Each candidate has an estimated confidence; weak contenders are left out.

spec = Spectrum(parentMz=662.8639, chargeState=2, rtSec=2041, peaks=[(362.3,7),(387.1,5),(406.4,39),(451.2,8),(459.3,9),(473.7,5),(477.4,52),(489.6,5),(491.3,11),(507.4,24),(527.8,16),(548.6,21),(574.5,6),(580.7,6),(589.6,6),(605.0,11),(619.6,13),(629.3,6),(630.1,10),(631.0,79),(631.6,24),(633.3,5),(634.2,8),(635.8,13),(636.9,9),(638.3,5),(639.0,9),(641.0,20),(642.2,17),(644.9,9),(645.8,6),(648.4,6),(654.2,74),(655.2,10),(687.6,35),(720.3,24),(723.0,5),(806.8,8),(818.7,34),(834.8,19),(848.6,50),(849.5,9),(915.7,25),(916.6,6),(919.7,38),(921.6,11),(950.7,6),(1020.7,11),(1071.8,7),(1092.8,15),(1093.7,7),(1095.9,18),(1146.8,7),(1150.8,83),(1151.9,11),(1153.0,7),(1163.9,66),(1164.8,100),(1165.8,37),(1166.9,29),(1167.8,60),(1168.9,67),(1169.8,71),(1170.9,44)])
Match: [TMTpro]-TAPLFSNDR, 99%
Modified residues: a TMTpro tag on the N-terminus
Monoisotopic mass: 1323.7108 Da
Matched intensity: 30%
Source protein: Ankyrin repeat and LEM domain-containing protein 2 (ANKLE2, Q86XL3)
Organism: Homo sapiens
Precursor neutral mass: 1323.713 Da
Stretches of unproven order: N7-D8
Explained peaks: 491.3: y4; 638.3: y5; 848.6: y7; 919.7: y8; 406.4: b1; 477.4: b2; 574.5: b3; 687.6: b4; 834.8: b5; 921.6: b6; 1150.8: b8; 654.2: parent-H2O++; 849.5: y7 13C; 1151.9: b8 13C

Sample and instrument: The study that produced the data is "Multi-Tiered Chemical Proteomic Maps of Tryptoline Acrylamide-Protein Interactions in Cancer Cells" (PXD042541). The sample originates from Homo sapiens. The protease used was trypsin. For these spectra the fragmentation method was CID. Fragment tolerance: 0.5 m/z.